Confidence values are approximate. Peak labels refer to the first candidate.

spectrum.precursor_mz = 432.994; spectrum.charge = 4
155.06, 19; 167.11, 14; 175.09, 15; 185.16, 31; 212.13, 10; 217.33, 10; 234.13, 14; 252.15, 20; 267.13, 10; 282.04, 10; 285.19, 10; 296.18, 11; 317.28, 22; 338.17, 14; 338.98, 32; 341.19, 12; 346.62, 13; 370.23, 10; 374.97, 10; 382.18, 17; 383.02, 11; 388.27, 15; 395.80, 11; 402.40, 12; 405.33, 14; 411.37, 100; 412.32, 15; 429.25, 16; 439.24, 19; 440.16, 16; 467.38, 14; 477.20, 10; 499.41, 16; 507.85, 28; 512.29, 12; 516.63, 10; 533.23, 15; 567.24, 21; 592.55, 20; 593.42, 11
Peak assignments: no ion series assigned
Call: not identified

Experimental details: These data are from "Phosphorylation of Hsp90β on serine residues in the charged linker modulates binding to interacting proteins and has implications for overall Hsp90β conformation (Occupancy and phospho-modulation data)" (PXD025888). The sample derives from Homo sapiens. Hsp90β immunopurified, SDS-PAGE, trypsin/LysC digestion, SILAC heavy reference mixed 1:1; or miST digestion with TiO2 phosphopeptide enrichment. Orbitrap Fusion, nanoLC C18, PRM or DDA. Analysis was carried out on Orbitrap Fusion. Low-resolution MS/MS; allow 0.5 m/z on fragment masses.